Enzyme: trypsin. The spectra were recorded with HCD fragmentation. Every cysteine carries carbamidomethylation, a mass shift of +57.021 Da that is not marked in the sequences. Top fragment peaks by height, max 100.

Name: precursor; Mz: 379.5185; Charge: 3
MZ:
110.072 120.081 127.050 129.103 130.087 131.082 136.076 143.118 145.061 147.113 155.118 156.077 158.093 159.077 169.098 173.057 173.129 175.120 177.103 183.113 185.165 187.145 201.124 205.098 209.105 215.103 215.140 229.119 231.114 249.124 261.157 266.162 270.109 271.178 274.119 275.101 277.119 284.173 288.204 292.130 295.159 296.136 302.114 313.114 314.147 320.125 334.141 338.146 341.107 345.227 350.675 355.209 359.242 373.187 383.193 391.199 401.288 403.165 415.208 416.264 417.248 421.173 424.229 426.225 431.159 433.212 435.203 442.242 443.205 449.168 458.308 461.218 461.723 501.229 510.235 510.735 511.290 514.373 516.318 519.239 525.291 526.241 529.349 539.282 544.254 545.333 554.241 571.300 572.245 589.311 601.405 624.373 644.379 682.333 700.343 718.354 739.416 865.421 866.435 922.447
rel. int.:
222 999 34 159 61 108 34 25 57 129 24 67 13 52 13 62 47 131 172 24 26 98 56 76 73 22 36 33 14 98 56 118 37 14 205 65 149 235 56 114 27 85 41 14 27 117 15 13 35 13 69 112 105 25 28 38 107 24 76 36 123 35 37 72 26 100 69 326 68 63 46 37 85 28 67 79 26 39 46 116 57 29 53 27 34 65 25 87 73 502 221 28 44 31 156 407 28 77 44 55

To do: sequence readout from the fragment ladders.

The uncharged mass of the precursor at m/z 379.5185 (3+) is 1135.534 Da.

y series (read from the C-terminus; start 19.018, water plus a proton):
y1 147.113: +128.095 = K
y2 284.173: +137.060 = H
y3 355.209: +71.036 = A
y4 442.242: +87.033 = S
y5 589.311: +147.069 = F
y6 718.354: +129.043 = E
y7 865.421: +147.067 = F
y8 922.447: +57.026 = G
Difference between MH+ and the last y ion: 214.09 = possibly D + V (order not shown)

Reading, N- to C-terminus: {214.09}GFEFSAHK (unresolved stretches are given as masses).

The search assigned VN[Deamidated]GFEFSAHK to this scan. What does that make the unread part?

214.09 Da is VN[Deamidated], whose residues add up to 214.095.
Its calculated mass is 1135.530 Da, and the precursor gives 1135.534.

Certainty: confident
Assignments: 120.081 = imm. F, 589.311 = y5, 718.354 = y6, 442.242 = y4, 284.173 = y2, 110.072 = imm. H, 177.103 = int. GF-CO, 129.103 = y1-H2O, 700.343 = y6-H2O, 277.119 = int. FE, 147.113 = y1, 266.162 = y2-H2O, 320.125 = int. N[Deamidated]GF, 519.239 = y9++, 355.209 = y3, 131.082 = int. SA-CO, 433.212 = y7++, 249.124 = int. FE-CO, 571.300 = y5-H2O, 461.723 = y8++, 296.136 = int. SAH, 510.735 = y9-H2O++ isotope, 865.421 = y7, 205.098 = int. GF, 209.105 = int. AH, 350.675 = y6-H2O++, 443.205 = int. FSAH, 510.235 = y9-H2O++, 449.168 = int. N[Deamidated]GFE, 173.057 = int. N[Deamidated]G, 130.087 = y1-NH3, 145.061 = int. N[Deamidated]G-CO, 922.447 = y8, 159.077 = int. SA, 424.229 = y4-H2O, 295.159 = y5++, 215.103 = b2, 334.141 = int. GFE